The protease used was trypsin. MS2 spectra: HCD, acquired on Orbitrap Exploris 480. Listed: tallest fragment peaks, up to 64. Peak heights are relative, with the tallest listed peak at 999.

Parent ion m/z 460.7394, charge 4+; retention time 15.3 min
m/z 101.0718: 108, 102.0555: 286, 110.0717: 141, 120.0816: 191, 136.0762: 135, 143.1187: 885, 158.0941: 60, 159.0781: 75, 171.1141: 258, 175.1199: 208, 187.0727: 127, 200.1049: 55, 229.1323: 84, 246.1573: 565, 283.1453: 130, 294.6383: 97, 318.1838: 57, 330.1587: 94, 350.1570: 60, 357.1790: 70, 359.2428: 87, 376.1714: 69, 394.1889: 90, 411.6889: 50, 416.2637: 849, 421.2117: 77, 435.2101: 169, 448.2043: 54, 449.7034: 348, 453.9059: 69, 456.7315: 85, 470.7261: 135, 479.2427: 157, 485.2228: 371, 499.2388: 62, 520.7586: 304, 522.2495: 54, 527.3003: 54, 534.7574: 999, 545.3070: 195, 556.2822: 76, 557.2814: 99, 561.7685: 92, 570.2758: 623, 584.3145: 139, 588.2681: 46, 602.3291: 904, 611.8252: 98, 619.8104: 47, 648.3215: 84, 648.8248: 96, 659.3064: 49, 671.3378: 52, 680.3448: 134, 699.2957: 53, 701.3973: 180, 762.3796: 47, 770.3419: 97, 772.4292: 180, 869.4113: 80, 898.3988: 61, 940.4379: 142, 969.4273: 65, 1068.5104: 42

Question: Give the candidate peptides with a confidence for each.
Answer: AVFYHGGHAQAVGEGLAR
Confidence: firm
Could also be: none in contention

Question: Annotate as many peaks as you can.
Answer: Q immonium 101.0718 | E immonium 102.0555 | H immonium 110.0717 | F immonium 120.0816 | Y immonium 136.0762 | a2 143.1187 | y1-NH3 158.0941 | internal-GE-CO 159.0781 | b2 171.1141 | y1 175.1199 | internal-GE 187.0727 | internal-AQ 200.1049 | y2-NH3 229.1323 | y2 246.1573 | b3 318.1838 | internal-AVGE 357.1790 | y3 359.2428 | internal-GHAQ 394.1889 | y4 416.2637 | b8 2+ 435.2101 | y14 3+ 453.9059 | b9 2+ 470.7261 | y5-H2O 527.3003 | b10 2+ 534.7574 | y5 545.3070 | y16 3+ 557.2814 | b11-NH3 2+ 561.7685 | b11 2+ 570.2758 | y6-H2O 584.3145 | y6 602.3291 | y13 2+ 611.8252 | b12 2+ 619.8104 | b13 2+ 648.3215 | b13 2+ M+1 648.8248 | y14 2+ 680.3448 | y7 701.3973 | y8 772.4292 | b8 869.4113 | b10 1068.5104

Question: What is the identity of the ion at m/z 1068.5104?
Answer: Peak at m/z 1068.5104, assigned b10: the first 10 residues (AVFYHGGHAQ), charge 1+.

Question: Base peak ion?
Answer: m/z 534.7574, ion b10 2+, the first 10 residues (AVFYHGGHAQ), charge 2+.

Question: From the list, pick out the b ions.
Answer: b2, b3, b8, b9, b10, b11, b12 and b13.